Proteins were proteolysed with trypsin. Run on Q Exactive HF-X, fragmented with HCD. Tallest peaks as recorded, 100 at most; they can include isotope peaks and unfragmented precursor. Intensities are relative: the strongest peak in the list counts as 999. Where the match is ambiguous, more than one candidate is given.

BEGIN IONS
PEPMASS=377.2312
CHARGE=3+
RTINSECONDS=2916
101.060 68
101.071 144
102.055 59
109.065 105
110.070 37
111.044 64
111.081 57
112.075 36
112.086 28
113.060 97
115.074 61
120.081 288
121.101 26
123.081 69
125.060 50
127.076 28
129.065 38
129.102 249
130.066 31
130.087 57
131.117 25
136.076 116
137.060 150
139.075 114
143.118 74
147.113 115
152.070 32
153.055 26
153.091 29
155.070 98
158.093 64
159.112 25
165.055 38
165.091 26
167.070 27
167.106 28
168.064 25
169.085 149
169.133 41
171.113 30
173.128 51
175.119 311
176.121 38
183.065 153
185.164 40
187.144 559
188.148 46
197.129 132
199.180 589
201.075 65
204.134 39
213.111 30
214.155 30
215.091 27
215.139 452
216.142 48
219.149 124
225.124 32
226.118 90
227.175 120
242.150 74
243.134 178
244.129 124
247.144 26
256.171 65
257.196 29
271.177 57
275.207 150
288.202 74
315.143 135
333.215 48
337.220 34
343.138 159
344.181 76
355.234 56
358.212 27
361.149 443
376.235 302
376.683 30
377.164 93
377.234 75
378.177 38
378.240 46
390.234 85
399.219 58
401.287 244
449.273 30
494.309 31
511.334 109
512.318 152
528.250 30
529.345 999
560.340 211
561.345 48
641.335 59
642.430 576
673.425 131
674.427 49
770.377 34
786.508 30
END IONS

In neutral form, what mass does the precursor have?
It comes to 1128.672 Da, via (m/z − 1.00728) × 3.

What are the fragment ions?
* 147.11 = y1 +K
* 275.21 = y2 +K
* 390.23 = y3 +D
* 560.34 = y5 +GI
* 673.43 = y6 +L
* 786.51 = y7 +I
* 215.14 = b2 +TL
* 344.18 = b3 +E
* 129.10 = y1-H2O
* 130.09 = y1-NH3
* 257.20 = y2-H2O
* 449.27 = y8-H2O(2+)
* 197.13 = b2-H2O
* 187.14 = a2
* 377.23 = precursor(3+)
* 102.06 = imm(E)
* 188.15 = a2 13C
* 216.14 = b2 13C
* 561.35 = y5 13C
* 674.43 = y6 13C

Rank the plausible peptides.
TLEILGIDKK, 99%

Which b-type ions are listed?
b2 and b3.

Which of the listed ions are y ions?
y1, y2, y3, y5, y6 and y7.

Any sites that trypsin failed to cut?
1; cleavage was missed after K9.